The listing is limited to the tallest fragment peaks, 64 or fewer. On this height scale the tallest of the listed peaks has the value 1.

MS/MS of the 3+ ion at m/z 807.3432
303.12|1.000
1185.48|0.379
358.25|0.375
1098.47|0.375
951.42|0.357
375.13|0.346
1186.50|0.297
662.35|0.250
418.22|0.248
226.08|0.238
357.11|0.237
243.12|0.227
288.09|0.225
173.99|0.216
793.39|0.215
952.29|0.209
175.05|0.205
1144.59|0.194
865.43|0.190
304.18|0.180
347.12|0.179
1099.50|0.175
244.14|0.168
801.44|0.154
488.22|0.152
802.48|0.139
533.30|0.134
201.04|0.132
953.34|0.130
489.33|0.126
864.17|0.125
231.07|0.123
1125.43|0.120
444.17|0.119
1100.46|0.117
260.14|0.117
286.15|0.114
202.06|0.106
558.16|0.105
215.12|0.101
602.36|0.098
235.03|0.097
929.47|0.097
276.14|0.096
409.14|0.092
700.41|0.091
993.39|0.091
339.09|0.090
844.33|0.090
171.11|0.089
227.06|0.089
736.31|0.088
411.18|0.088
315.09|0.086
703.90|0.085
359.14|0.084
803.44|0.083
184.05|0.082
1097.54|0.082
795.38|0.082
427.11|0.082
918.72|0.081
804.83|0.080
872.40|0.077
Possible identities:
1) [+42.0106]-MNSMKTEENKSFSAMEDDQR (confidence 99%)
Elemental formula: C96H154N28O39S3; Calculated mass: 2419.0090 Da; Error: -0.5 ppm; Bond coverage: 12 of 19; Protein match: Serine protease FAM111B (FAM111B, Q6SJ93); Position in protein: 1-20; Species: Homo sapiens; Order taken from the database: M4-E8, N9-K10, S13-A14, Q19-R20
Peaks accounted for:
303.12|1.000 <y2>
1185.48|0.379 <y10>
358.25|0.375 <unassigned>
1098.47|0.375 <y9>
951.42|0.357 <y8>
375.13|0.346 <b3>
1186.50|0.297 <y10 13C>
662.35|0.250 <y5>
418.22|0.248 <y3>
226.08|0.238 <unassigned>
357.11|0.237 <b3-H2O>
243.12|0.227 <unassigned>
288.09|0.225 <b2>
173.99|0.216 <b1>
793.39|0.215 <y6>
952.29|0.209 <y8 13C>
175.05|0.205 <unassigned>
1144.59|0.194 <unassigned>
865.43|0.190 <unassigned>
304.18|0.180 <unassigned>
347.12|0.179 <a3>
1099.50|0.175 <y9 13C>
244.14|0.168 <unassigned>
801.44|0.154 <prec-H2O+++>
488.22|0.152 <unassigned>
802.48|0.139 <unassigned>
533.30|0.134 <y4>
201.04|0.132 <unassigned>
953.34|0.130 <unassigned>
489.33|0.126 <unassigned>
864.17|0.125 <unassigned>
231.07|0.123 <unassigned>
1125.43|0.120 <unassigned>
444.17|0.119 <unassigned>
1100.46|0.117 <unassigned>
260.14|0.117 <a2>
286.15|0.114 <y2-NH3>
202.06|0.106 <unassigned>
558.16|0.105 <unassigned>
215.12|0.101 <unassigned>
602.36|0.098 <unassigned>
235.03|0.097 <unassigned>
929.47|0.097 <unassigned>
276.14|0.096 <unassigned>
409.14|0.092 <unassigned>
700.41|0.091 <unassigned>
993.39|0.091 <b8>
339.09|0.090 <unassigned>
844.33|0.090 <unassigned>
171.11|0.089 <unassigned>
227.06|0.089 <unassigned>
736.31|0.088 <unassigned>
411.18|0.088 <unassigned>
315.09|0.086 <unassigned>
703.90|0.085 <unassigned>
359.14|0.084 <unassigned>
803.44|0.083 <unassigned>
184.05|0.082 <unassigned>
1097.54|0.082 <unassigned>
795.38|0.082 <unassigned>
427.11|0.082 <unassigned>
918.72|0.081 <unassigned>
804.83|0.080 <unassigned>
872.40|0.077 <unassigned>

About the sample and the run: The sample is from Homo sapiens. Experimental condition: strain: U2OS; material: cell lysate immunoprecipitate; treatment: neocarzinostatin; time: 2 h; antibody: S2P-RNAPII; extract: immunoprecipitation, on-bead digestion. Protease for the digest: trypsin. Spectra from Orbitrap Fusion Lumos, fragmentation method HCD. Fragment tolerance: 0.5 m/z.